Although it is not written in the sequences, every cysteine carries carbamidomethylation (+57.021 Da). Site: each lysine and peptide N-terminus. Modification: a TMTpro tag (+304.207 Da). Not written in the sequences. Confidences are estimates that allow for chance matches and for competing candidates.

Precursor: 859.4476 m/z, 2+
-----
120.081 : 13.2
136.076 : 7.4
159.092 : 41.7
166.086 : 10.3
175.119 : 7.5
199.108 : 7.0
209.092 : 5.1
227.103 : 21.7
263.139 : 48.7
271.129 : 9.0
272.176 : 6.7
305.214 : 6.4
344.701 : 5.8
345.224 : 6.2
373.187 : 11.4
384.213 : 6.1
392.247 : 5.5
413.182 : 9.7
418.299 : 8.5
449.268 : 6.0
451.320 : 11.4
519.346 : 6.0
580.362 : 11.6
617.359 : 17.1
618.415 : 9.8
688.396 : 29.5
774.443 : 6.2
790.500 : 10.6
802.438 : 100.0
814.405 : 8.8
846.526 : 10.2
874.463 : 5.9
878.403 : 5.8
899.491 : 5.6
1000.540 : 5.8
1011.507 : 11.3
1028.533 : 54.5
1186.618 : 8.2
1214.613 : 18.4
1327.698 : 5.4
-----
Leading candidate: SGPAANPEWIQPF
Probability correct: 0.99
Mods: only the fixed ones | Chemical formula: C74[13C]7H117N17[15N]2O22 | Theoretical neutral mass: 1716.8796 Da | Bonds covered: 11 of 12 | Precursor neutral mass: 1716.881 Da | Cleavage: one end was not made by the enzyme | Order not fixed by the main ion series: P3-A4
Peak assignments:
120.081: imm F
159.092: imm W
166.086: y1
199.108: int. PE-CO
209.092: int. PE-H2O
227.103: int. PE
263.139: y2
305.214: whole tag
373.187: y3-H2O
392.247: b1
413.182: int. PEW
449.268: b2
617.359: b4
688.396: b5
774.443: a6
802.438: b6
899.491: b7
1000.540: a8
1011.507: b8-NH3
1028.533: b8
1186.618: a9
1214.613: b9
1327.698: b10

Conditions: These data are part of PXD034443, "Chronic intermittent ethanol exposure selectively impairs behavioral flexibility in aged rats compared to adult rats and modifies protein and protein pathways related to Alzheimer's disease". Species sampled: Rattus norvegicus. Conditions of this sample: material: hippocampus; time: young adult (8 weeks old at start); tmt mix: ethanol gavage and water gavage rats; fraction: 23. Cleavage enzyme: trypsin. MS used: Q Exactive HF.